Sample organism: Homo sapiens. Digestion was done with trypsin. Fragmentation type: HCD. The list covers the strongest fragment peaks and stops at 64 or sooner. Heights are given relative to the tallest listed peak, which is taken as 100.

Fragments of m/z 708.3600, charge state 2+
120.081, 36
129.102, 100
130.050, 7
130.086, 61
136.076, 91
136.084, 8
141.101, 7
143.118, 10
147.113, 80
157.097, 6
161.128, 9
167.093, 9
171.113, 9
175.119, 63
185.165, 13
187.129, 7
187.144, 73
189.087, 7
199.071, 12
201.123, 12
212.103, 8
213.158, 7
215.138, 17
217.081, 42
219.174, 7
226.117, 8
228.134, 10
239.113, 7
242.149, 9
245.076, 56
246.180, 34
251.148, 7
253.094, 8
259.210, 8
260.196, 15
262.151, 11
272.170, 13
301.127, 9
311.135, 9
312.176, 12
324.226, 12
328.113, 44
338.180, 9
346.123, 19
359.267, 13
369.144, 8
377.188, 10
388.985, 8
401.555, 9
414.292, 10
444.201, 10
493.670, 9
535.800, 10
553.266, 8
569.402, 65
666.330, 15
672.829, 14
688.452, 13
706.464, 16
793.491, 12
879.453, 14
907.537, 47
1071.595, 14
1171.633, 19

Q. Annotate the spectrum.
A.
147.113  y1
246.180  y2
359.267  y3
569.402  y5
706.464  y6
793.491  y7
907.537  y8
535.800  y9(2+)
1171.633  y10
245.076  b2
346.123  b3
129.102  y1-H2O
130.086  y1-NH3
328.113  b3-H2O
217.081  a2
185.165  LV-CO internal
213.158  LV internal
324.226  PLL internal
136.076  imm. Y

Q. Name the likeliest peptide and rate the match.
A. N[+0.9840]ETYNSHPLLVK
Probability: 99%
Close rivals: none in contention

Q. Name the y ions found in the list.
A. y1, y2, y3, y5, y6, y7, y8, y9 and y10.

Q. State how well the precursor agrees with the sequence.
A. The mass error is -2.7 ppm, as the calculated m/z is 708.3619.

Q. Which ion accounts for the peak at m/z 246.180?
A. You are looking at y2 at m/z 246.180, which corresponds to the last 2 residues (VK), charge 1+.